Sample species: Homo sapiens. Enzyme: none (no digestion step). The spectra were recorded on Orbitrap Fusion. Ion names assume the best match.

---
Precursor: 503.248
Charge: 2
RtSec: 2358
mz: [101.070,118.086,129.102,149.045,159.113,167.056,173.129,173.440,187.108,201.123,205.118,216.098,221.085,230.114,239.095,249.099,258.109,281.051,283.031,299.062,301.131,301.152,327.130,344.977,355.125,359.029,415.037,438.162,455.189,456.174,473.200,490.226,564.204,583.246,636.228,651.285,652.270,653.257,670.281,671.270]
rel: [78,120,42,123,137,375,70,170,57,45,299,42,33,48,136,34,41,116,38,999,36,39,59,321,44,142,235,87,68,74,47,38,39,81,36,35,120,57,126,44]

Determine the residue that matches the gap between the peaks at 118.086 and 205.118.
Gap: 87.032 | Match: serine (S) | Residue mass: 87.032

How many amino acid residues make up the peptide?
Length: 9 residues.

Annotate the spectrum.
{"118.086": "y1", "205.118": "y2", "258.109": "b2", "473.200": "b4", "187.108": "y2-H2O", "355.125": "b3-NH3", "455.189": "b4-H2O", "456.174": "b4-NH3", "583.246": "b5-H2O", "670.281": "b6-H2O", "671.270": "b6-NH3", "101.070": "a1", "230.114": "a2"}

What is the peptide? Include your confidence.
QENTQSISV [almost certain]

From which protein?
Structural maintenance of chromosomes flexible hinge domain-containing protein 1 (SMCHD1, A6NHR9), residues 1211 to 1219.